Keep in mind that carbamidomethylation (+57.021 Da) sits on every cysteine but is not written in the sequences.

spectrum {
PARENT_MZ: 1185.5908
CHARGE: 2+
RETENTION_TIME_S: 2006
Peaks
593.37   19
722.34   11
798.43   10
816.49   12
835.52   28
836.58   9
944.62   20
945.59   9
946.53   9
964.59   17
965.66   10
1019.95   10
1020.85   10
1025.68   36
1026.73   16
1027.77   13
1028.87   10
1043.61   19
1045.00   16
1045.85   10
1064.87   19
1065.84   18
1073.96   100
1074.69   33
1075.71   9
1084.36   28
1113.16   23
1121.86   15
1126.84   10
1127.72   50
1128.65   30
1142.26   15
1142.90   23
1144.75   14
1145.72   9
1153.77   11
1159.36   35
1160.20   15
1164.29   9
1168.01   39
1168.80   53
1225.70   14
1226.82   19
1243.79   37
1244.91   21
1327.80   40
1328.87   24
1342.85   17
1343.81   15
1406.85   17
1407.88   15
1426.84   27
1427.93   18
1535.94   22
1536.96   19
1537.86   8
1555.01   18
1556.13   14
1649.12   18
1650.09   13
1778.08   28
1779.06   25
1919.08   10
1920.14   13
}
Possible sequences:
1) SHGGLGGSYKVTVYELENFQGK (confident, 99%)
PTMs: none
Molecular formula: C106H160N28O34
Monoisotopic mass: 2369.1652 Da
Precursor mass error: +0.8 ppm
Bond coverage: 13 of 21
Precursor neutral mass: 2369.167 Da
Fragment matches:
593.37	y5
722.34	y6 +E
835.52	y7 +L
964.59	y8 +E
1127.72	y9 +Y
1226.82	y10 +V
1327.80	y11 +T
1426.84	y12 +V
1555.01	y13 +K
1919.08	y17
1073.96	y20²⁺ +GGL
1142.26	y21²⁺ +H
816.49	b9
944.62	b10 +K
1043.61	b11 +V
1144.75	b12 +T
1243.79	b13 +V
1406.85	b14 +Y
1535.94	b15 +E
1649.12	b16 +L
1778.08	b17 +E
1084.36	b20²⁺ +NFQ
798.43	b9-H2O
1025.68	b11-H2O
1225.70	b13-H2O
836.58	y7 isotope
945.59	b10 isotope
965.66	y8 isotope
1026.73	b11-H2O isotope
1128.65	y9 isotope
1145.72	b12 isotope
1244.91	b13 isotope
1328.87	y11 isotope
1407.88	b14 isotope
1427.93	y12 isotope
1556.13	y13 isotope
1650.09	b16 isotope
1779.06	b17 isotope
1920.14	y17 isotope

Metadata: The specimen is from Mus musculus. Protease for the digest: trypsin. The instrument in this experiment was LTQ Orbitrap Velos. MS2 resolution: low (0.5 m/z tolerance).